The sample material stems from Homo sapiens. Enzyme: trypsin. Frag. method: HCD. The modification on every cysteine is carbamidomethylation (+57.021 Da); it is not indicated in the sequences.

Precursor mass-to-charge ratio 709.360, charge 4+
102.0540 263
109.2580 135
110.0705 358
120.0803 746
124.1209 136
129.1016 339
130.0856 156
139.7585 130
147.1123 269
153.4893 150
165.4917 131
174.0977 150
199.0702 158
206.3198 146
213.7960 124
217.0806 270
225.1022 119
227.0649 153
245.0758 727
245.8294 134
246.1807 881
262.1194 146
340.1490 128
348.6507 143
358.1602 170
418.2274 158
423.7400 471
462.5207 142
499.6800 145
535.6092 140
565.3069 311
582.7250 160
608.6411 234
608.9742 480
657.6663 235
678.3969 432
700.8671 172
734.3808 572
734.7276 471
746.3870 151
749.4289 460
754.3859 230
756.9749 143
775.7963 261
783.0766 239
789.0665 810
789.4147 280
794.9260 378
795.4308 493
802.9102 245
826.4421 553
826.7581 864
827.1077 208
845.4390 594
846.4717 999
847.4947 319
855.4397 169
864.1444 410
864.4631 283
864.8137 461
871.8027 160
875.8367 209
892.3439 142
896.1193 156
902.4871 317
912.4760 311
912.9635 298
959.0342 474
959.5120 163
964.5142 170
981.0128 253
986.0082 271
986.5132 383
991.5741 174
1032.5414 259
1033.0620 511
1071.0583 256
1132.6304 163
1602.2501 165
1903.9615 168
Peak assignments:
102.0540  a1
110.0705  H immonium
120.0803  F immonium
129.1016  y1-H2O
130.0856  y1-NH3
147.1123  y1
217.0806  a2
227.0649  b2-H2O
245.0758  b2
246.1807  y2
340.1490  b3-H2O
358.1602  b3
418.2274  y4
423.7400  y8++
565.3069  y5
700.8671  y12++
734.3808  y19+++
749.4289  y7
794.9260  y14++
795.4308  y14++ isotope
826.4421  y21+++
845.4390  y15++
846.4717  y8
855.4397  b14-H2O++
1032.5414  y18++
Assignment: EDILYHFNLTTSRHNFPALFGDVK [99%]
Mods: none | Elemental formula: C131H192N34O37 | Calculated monoisotopic mass: 2833.4188 Da | Intensity explained: 42% | Source protein: Uridine phosphorylase 1 (UPP1, Q16831) | Species: Homo sapiens | Order not fixed by the main ion series: E1-D2, L4-Y5, F7-L9, T11-S12, R13-F16, A18-L19, G21-D22